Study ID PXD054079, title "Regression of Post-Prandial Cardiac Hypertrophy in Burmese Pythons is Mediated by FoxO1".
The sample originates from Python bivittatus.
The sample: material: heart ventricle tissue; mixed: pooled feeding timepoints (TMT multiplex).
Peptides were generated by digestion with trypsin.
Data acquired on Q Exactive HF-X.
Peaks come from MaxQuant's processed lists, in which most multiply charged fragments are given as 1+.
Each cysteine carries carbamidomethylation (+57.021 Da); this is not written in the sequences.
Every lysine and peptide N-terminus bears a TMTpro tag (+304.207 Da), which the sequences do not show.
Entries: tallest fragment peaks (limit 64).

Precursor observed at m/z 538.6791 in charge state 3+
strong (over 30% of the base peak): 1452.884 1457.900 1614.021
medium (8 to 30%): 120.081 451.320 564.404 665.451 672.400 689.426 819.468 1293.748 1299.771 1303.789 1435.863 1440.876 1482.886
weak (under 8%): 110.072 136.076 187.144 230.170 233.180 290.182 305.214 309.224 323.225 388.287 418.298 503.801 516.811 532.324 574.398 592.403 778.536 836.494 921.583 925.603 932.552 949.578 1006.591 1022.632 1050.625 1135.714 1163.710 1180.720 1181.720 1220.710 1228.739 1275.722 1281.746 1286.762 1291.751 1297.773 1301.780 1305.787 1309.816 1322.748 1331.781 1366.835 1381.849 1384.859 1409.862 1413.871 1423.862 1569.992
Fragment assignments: y1 (451.320) | y2 (564.404) | y3 (665.451) | y4 (778.536) | y5 (925.603) | b1 (418.298) | b2 (574.398) | b3 (689.426) | b4 (836.494) | b5 (949.578) | b6 (1050.625) | b7 (1163.710) | b3-17 (672.400) | b4-17 (819.468) | b5-17 (932.552) | b6-18(2+) (516.811) | a5 (921.583) | a6 (1022.632) | a7 (1135.714) | precursor (1614.021) | immonium F (120.081) | whole tag (305.214)
Top candidate: LRDFITLK
Confidence: 0.99
Runners-up: n/a
Modifications: only the fixed ones | Elemental formula: C63[13C]14H130N14[15N]4O18 | Error: -0.4 ppm | Explained intensity: 39% | Bonds covered: 7 of 7 | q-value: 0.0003 | Protein match: Ankyrin repeat domain-containing protein 13D (ANKRD13D, A0A9F3QTE8) | Species: Python bivittatus | Neutral mass: 1613.015 Da